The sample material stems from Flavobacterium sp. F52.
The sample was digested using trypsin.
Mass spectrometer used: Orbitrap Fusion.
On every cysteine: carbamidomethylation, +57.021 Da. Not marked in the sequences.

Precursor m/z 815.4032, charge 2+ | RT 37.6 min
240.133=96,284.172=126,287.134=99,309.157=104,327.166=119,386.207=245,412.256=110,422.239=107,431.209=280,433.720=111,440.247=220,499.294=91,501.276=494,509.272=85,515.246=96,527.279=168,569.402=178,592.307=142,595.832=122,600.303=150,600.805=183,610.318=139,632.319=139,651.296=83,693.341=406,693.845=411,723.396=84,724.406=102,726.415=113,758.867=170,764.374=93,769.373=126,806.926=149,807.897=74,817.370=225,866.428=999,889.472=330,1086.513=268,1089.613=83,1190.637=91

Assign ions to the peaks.
* 501.28 = y(5)
* 632.32 = y(6)
* 769.37 = y(7)
* 866.43 = y(8)
* 433.72 = y(8)++
* 515.25 = y(9)++
* 1086.51 = y(10)
* 600.30 = y(11)++
* 693.34 = y(12)++
* 758.87 = y(13)++
* 431.21 = b(3)
* 764.37 = b(6)
* 327.17 = int PTGA
* 600.81 = y(11)++ isotope
* 693.85 = y(12)++ isotope

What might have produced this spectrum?
IMWLGYPHMPTGAR
Reliability: very high
Next best: n/a

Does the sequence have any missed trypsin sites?
No site was missed.

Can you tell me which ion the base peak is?
You are looking at y(8) at m/z 866.428, which corresponds to the last 8 residues (PHMPTGAR), charge 1+.

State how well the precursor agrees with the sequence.
The calculated m/z equals 815.4051; accordingly, the error equals -2.3 ppm.